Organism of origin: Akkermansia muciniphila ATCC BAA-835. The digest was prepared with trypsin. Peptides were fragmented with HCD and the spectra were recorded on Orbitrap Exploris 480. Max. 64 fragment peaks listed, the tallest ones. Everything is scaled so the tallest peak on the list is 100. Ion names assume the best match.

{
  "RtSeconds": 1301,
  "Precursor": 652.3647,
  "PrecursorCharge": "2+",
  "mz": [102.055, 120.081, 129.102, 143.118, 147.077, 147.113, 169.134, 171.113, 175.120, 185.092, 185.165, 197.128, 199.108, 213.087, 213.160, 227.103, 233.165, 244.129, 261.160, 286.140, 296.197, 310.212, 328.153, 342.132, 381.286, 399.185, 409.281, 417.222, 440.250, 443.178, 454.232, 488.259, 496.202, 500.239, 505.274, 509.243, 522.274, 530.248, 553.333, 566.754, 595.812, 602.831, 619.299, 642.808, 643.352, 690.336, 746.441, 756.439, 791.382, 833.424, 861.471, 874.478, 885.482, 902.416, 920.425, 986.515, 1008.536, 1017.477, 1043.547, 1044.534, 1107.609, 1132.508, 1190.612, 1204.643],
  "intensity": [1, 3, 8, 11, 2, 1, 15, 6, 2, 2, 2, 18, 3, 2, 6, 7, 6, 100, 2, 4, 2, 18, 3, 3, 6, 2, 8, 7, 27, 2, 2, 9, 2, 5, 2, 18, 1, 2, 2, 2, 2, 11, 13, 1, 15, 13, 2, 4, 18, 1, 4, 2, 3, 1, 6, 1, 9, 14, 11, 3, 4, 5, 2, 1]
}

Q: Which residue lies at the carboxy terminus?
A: K = lysine.

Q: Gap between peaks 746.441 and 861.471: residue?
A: Subtraction gives 115.030, which matches the residue mass of aspartate (D) (115.027).

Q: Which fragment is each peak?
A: y1 +K 147.113 | y7 746.441 | y8 +D 861.471 | y9 +F 1008.536 | y10 +V 1107.609 | y11++ +P 602.831 | b2 +VP 197.128 | b3 +V 296.197 | y1-H2O 129.102 | a2 169.134 | imm(E) 102.055 | imm(F) 120.081

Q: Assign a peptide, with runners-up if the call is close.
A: VPVFDTVAEAKK (very high)
Apparently also in the isolation window: GIDPETAMAGANR (2+), giving b2 171.113 | y1 175.120 | b3 286.140 | y4 417.222 | y5 488.259 | y6 619.299 | y7 690.336 | y8 791.382 | y9 920.425 | y10 1017.477 | y11 1132.508